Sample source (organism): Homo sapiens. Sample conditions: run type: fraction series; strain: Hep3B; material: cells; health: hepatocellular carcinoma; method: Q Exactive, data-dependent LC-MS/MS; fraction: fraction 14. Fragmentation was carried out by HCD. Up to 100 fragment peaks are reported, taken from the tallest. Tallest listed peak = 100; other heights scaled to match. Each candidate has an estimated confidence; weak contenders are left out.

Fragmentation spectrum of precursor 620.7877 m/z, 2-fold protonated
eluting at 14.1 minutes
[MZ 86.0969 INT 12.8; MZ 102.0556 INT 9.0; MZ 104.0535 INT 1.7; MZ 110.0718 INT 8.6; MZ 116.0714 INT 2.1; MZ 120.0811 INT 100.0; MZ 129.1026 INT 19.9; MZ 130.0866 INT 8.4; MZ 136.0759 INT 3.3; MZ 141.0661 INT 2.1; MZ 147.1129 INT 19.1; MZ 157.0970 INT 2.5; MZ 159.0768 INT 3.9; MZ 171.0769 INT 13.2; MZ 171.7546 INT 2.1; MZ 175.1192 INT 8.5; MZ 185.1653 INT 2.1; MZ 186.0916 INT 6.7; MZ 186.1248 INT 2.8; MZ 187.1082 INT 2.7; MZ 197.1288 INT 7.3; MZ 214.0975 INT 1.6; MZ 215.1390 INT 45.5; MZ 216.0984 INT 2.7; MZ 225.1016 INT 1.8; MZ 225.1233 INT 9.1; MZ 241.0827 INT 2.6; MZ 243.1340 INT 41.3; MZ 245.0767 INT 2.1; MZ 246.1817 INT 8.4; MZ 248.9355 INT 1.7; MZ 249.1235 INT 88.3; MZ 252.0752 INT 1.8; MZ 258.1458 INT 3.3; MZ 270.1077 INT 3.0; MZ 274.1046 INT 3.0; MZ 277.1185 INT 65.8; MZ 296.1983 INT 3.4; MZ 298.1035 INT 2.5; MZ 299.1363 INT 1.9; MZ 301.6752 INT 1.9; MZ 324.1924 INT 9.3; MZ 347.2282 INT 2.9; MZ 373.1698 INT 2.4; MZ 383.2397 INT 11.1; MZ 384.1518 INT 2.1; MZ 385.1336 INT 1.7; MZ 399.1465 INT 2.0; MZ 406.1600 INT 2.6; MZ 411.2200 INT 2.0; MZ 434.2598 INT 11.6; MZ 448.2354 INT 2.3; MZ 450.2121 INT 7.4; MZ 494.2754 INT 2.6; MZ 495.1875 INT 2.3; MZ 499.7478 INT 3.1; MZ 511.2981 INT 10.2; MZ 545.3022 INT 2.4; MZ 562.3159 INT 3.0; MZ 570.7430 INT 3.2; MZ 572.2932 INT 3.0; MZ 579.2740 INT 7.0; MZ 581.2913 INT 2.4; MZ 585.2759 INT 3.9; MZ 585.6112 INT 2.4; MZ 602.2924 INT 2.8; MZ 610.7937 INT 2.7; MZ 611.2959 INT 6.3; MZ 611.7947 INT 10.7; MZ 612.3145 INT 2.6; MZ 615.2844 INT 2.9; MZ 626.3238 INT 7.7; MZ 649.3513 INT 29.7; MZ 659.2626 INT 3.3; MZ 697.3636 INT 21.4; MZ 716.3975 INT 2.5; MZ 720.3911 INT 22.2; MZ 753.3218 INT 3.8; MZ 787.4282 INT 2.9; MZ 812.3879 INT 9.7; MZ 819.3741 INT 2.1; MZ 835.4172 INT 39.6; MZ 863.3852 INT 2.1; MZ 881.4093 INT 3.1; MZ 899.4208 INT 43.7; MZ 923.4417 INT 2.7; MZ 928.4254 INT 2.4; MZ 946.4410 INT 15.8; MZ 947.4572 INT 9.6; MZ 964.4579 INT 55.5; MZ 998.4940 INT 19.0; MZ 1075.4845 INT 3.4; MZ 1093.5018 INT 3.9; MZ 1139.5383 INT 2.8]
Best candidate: FEEN(deam)ASQSTVK 0.99
PTMs: deamidation on N4 | Molecular formula: C52H81N13O22 | Calculated monoisotopic mass: 1239.5619 Da | Matched intensity: 54% | Cleavages seen: 10 of 10 | Source protein: Interleukin enhancer-binding factor 2 (ILF2, Q12905)
Fragment annotation: 147.1129 [y1], 246.1817 [y2], 347.2282 [y3], 434.2598 [y4], 562.3159 [y5], 649.3513 [y6], 720.3911 [y7], 835.4172 [y8], 964.4579 [y9], 1093.5018 [y10], 277.1185 [b2], 406.1600 [b3], 129.1026 [y1-18], 130.0866 [y1-17], 946.4410 [y9-18], 1075.4845 [y10-18], 249.1235 [a2], 141.0661 [AS-18 internal], 159.0768 [AS internal], 216.0984 [SQ internal], 245.0767 [EN(deam) internal], 274.1046 [N(deam)AS internal], 102.0556 [immonium E], 120.0811 [immonium F]